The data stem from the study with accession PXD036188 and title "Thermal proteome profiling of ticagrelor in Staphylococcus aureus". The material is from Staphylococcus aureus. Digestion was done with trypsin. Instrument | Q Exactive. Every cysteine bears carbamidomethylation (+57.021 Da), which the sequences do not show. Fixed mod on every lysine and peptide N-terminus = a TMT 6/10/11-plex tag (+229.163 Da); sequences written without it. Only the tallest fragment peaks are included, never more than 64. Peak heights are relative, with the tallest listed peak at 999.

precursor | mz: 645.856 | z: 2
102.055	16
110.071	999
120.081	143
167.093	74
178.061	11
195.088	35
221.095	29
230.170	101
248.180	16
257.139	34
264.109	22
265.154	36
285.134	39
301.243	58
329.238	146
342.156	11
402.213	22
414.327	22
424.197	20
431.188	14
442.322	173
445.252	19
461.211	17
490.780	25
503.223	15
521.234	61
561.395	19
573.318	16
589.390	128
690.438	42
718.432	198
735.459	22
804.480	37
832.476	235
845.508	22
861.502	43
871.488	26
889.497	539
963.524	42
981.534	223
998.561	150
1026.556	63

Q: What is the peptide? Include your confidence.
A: VIFENGHFV
Reliability: 99%
Close rivals: none

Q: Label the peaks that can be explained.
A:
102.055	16 imm E
110.071	999 imm H
120.081	143 imm F
167.093	74 internal GH-CO
178.061	11 ?
195.088	35 internal GH
221.095	29 ?
230.170	101 whole tag
248.180	16 ?
257.139	34 internal HF-CO
264.109	22 ?
265.154	36 y2
285.134	39 internal HF
301.243	58 a1
329.238	146 b1
342.156	11 internal GHF
402.213	22 y3
414.327	22 a2
424.197	20 ?
431.188	14 ?
442.322	173 b2
445.252	19 ?
461.211	17 ?
490.780	25 ?
503.223	15 ?
521.234	61 ?
561.395	19 a3
573.318	16 ?
589.390	128 b3
690.438	42 a4
718.432	198 b4
735.459	22 ?
804.480	37 a5
832.476	235 b5
845.508	22 ?
861.502	43 a6
871.488	26 b6-H2O
889.497	539 b6
963.524	42 ?
981.534	223 ?
998.561	150 a7
1026.556	63 b7

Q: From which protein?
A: Uncharacterized protein (G0Z31_09840, A0AAP6TBY1), residues 122 to 130; the same sequence is also encoded elsewhere (other genes: 5).